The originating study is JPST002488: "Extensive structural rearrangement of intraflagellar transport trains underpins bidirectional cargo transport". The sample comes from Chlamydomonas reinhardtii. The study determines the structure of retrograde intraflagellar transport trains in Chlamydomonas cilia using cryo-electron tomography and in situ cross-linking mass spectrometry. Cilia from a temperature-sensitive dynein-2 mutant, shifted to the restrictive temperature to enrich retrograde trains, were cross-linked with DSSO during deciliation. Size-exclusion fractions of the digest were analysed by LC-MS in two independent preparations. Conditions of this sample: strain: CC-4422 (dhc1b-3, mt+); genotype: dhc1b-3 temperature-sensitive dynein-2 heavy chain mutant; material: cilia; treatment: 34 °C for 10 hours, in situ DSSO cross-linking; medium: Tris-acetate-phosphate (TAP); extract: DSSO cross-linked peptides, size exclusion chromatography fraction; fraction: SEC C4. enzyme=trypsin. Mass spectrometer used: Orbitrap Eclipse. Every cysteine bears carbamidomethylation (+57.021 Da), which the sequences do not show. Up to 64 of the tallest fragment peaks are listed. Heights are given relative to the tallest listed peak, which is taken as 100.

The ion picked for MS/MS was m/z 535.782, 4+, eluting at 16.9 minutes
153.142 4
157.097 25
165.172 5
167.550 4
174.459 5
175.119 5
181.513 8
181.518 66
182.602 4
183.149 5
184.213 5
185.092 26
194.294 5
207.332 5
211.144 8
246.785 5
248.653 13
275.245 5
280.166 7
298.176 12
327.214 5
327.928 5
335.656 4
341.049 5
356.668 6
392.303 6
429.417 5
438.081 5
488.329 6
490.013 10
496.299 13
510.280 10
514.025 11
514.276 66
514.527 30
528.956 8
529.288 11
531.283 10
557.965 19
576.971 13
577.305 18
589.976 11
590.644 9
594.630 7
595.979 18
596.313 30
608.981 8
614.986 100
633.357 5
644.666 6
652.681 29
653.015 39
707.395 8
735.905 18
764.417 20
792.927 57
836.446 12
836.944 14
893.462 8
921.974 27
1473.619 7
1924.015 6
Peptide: SPLGGGSGGGGLRPQSAAHHLAR, probability 99%
PTMs: none | Explained intensity: 65% | Protein: Uncharacterized protein (CHLRE_07g352500v5, A0A2K3DLD3) | Position in protein: 1585-1607 | Observed mass: 2139.099 Da | Residues the ladder does not order: G11-A18, L21-A22
Explained peaks: y20+++ (614.986); y16++ (792.927); y21+++ M+1 (653.015); y19+++ M+1 (596.313); y21+++ (652.681); y20++ (921.974); b2 (185.092); a2 (157.097); y15++ (764.417); y17+++ (557.965); y14++ (735.905); y18+++ M+1 (577.305); y19+++ (595.979); y17++ M+1 (836.944); y4 (496.299); y4++ (248.653); y18+++ (576.971); b3 (298.176); y17++ (836.446); y22++++ (514.025); y16+++ M+1 (529.288); prec-H2O++++ (531.283); y19++ (893.462); int(PL) (211.144); y16+++ (528.956); y13++ (707.395); b20+++ (594.630); b3-H2O (280.166); y5 (633.357); int(PL-CO) (183.149); y1 (175.119); int(GLR) (327.214)